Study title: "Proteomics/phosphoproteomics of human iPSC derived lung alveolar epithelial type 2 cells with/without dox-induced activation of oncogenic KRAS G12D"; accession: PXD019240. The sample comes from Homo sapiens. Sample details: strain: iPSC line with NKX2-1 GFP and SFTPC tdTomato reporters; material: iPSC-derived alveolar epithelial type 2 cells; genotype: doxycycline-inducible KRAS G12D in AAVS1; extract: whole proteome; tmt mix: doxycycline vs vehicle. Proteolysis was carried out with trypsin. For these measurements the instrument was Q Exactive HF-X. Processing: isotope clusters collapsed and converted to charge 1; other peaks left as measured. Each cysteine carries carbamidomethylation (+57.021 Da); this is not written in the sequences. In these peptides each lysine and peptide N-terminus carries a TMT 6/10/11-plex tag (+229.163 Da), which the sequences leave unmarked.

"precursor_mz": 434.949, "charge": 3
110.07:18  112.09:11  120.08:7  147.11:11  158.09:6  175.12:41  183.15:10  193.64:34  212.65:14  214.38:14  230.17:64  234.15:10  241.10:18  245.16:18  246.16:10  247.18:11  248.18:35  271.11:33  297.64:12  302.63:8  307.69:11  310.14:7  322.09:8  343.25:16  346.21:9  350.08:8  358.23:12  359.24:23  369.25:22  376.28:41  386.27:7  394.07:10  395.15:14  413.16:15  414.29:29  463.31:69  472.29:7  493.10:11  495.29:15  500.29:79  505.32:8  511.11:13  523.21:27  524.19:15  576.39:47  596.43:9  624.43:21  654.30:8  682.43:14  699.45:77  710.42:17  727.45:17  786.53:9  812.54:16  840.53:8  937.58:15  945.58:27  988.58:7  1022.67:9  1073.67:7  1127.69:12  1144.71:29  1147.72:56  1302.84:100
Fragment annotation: 112.09 = imm R-NH3, 193.64 = b1^2, 230.17 = whole tag, 307.69 = b3^2, 376.28 = y1, 386.27 = b1, 463.31 = y2, 500.29 = b2-NH3, 576.39 = y3, 699.45 = a4, 710.42 = b4-NH3, 727.45 = b4, 786.53 = y5, 812.54 = a5, 840.53 = b5, 1302.84 = parent
Top candidate: RMPILSK
How sure: high, 99%
Modified residues: only the fixed ones
Formula: C53[13C]8H109N13[15N]2O13S
Calculated monoisotopic mass: 1301.8259 Da
Explained intensity: 44%
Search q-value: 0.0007
Protein match: Sortilin-related receptor (SORL1, Q92673)
Residues whose order the peaks leave open: none